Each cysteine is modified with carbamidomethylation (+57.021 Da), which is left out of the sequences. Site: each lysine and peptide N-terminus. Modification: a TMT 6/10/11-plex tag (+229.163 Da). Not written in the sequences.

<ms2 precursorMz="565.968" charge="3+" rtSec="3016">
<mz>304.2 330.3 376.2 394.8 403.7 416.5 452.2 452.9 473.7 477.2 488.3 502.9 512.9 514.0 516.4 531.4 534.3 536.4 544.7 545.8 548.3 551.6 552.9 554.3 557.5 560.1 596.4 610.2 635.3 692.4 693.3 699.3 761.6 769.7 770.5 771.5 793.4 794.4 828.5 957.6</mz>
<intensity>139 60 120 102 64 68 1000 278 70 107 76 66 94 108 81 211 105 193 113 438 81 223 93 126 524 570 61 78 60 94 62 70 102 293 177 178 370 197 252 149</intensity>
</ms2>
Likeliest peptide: SRGEEDTGASTK [almost certain, 99%]
Modified residues: only the fixed ones
Share of listed intensity explained: 42%
Cleavages seen: 7 of 11
Taxon: Rattus norvegicus
Order not fixed by the main ion series: S1-E4, A9-S10
Peak assignments:
b4²⁺: 330.3
y1: 376.2
b5²⁺: 394.8
b6²⁺: 452.2
y2: 477.2
b7²⁺: 502.9
b8²⁺: 531.4
p-H2O³⁺: 560.1
b10²⁺: 610.2
y4: 635.3
y5: 692.4
y6: 793.4
y6 13C: 794.4

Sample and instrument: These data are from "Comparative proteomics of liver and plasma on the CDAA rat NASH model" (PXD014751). Organism(s): Rattus norvegicus. Conditions of this sample: strain: Han Wistar (RjHan:WI); time: 12 weeks on diet; diet: CDAA and CSAA animals mixed in one TMT plex. Digestion protease: trypsin. Acquisition: CID on Orbitrap Fusion Lumos. Expect fragment mass errors of up to 0.5 m/z.